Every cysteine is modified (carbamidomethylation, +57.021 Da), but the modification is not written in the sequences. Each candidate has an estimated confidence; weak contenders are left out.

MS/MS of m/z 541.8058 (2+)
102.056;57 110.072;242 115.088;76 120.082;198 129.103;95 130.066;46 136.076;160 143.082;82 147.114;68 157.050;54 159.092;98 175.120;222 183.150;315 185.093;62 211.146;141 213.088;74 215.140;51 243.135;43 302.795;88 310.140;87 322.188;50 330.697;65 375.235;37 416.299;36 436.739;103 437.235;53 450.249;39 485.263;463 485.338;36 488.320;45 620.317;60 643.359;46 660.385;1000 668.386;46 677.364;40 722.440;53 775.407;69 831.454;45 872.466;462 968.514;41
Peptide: LPPDPLFQR [secure, 99%]
Precursor error: +4.6 ppm; Matched intensity: 66%; Cleavages seen: 6 of 8; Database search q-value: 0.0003; Stretches of unproven order: P5-L6, F7-Q8
Fragment ions:
y5 660.385
y8++ 485.263
y7 872.466
a2 183.150
y1 175.120
F immonium 120.082
b2 211.146
y7++ 436.739
internal PPD 310.140
internal PD 213.088
y6 775.407
y5++ 330.697
internal PD-CO 185.093
y5-NH3 643.359
y3 450.249

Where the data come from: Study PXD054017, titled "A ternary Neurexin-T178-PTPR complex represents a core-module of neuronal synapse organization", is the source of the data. The study's record names Mus musculus and Rattus norvegicus. Proteolysis: trypsin. Fragmentation type: HCD.